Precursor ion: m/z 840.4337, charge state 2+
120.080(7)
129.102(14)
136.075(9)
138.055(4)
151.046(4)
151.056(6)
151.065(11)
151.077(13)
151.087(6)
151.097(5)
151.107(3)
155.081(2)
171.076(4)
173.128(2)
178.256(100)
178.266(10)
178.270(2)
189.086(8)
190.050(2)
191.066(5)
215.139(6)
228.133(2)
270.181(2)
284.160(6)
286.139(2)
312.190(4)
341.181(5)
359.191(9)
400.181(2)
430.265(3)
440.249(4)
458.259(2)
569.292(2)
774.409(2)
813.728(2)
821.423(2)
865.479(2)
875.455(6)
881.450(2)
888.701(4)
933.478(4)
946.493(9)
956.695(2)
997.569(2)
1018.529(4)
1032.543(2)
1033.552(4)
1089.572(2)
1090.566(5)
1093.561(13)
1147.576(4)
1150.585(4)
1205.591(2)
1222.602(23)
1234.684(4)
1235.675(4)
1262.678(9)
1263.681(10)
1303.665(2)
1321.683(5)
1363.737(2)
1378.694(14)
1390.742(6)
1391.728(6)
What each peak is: 191.066 = y2; 774.409 = y7; 875.455 = y8; 946.493 = y9; 1093.561 = y10; 1222.602 = y11; 1321.683 = y12; 1378.694 = y13; 189.086 = b2; 359.191 = b4; 458.259 = b5; 1262.678 = b12; 400.181 = y4-H2O; 1303.665 = y12-H2O; 171.076 = b2-H2O; 284.160 = b3-H2O; 341.181 = b4-H2O; 440.249 = b5-H2O; 569.292 = b6-H2O; 430.265 = a5; 270.181 = internal IGV; 286.139 = internal GVE; 120.080 = immonium F; 1263.681 = b12 isotope
Assignment: STIGVEFATRSIQVDG
Certainty: 0.99
Modified residues: none
Formula: C72H118N20O26
Calculated mass: 1678.8526 Da
Bond coverage: 10 of 15
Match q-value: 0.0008
Order taken from the database: S1-T2, R10-I12, Q13-V14, D15-G16

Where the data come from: Sample: Homo sapiens. Conditions of this sample: material: brain tumor tissue; clinical group: medulloblastoma; extract: HLA class II immunoprecipitation (Tü39 and L243). The experiment did not involve protease digestion of the sample. Recorded with HCD fragmentation (instrument: Orbitrap Fusion Lumos).